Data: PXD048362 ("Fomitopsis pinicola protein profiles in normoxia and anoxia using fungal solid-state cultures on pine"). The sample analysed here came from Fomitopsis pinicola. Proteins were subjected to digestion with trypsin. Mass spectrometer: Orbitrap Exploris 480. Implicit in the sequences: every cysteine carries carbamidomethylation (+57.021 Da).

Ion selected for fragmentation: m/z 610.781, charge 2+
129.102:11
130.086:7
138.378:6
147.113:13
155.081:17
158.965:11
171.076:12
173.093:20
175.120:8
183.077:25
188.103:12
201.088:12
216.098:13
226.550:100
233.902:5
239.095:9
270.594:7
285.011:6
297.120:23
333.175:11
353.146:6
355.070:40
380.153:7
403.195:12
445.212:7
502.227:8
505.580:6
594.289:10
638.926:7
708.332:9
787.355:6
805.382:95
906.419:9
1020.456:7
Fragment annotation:
147.11  y1 +K
333.18  y3 +GE
594.29  y5 +NF
708.33  y6 +N
805.38  y7 +P
403.20  y7++
906.42  y8 +T
1020.46  y9 +N
201.09  b2 +EA
129.10  y1-H2O
130.09  y1-NH3
445.21  y8-NH3++
502.23  y9-NH3++
183.08  b2-H2O
297.12  b3-H2O
173.09  a2
188.10  internal NT-CO
216.10  internal NT
Suggested sequence: EANTPNNFGEK, 99%
Modified residues: none
Formula: C51H77N15O20
Cleavages seen: 7 of 10
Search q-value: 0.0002